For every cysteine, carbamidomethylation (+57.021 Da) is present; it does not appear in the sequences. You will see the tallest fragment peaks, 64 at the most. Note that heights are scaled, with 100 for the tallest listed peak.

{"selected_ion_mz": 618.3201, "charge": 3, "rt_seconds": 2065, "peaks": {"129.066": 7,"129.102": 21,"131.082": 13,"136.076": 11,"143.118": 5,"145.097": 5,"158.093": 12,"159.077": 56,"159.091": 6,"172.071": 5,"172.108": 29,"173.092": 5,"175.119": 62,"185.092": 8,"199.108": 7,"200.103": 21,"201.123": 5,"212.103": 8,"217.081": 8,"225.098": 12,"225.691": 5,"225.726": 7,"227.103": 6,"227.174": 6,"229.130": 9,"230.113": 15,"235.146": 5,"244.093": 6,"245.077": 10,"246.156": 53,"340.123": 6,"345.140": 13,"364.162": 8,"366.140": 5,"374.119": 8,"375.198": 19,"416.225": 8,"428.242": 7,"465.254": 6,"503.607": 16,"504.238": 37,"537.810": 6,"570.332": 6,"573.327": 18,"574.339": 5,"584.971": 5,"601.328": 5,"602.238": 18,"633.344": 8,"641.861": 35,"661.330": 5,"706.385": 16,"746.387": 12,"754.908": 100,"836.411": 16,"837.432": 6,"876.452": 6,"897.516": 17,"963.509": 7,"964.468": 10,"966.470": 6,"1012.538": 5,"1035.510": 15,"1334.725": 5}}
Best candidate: TGADPEHAQVQQFLRR
Certainty: confident
Not ruled out: none close
Calculated mass: 1851.9340 Da
Error: +2.4 ppm
Share of listed intensity explained: 52%
Cleavages seen: 9 of 15
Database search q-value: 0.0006
Measured neutral mass: 1851.938 Da
Residues whose order the peaks leave open: Q9-R15
Fragment matches: y12++ at 754.908, y1 at 175.119, b2 at 159.077, y10++ at 641.861, int. AQ-CO at 172.108, int. AQ at 200.103, y9++ at 573.327, y11++ at 706.385, b3 at 230.113, a2 at 131.082, b4 at 345.140, y12-NH3++ at 746.387, y1-NH3 at 158.093, b3-H2O at 212.103, y10-NH3++ at 633.344, int. PEH at 364.162, int. PE-CO at 199.108, int. GA at 129.066, int. PE at 227.103, y15++ at 876.452, int. GAD at 244.093, y8++ at 537.810

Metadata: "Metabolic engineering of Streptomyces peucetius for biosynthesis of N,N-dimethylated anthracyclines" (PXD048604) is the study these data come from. The sample derives from Streptomyces peucetius subsp. caesius. For digestion, trypsin was used. Spectra were recorded on Q Exactive HF using HCD fragmentation.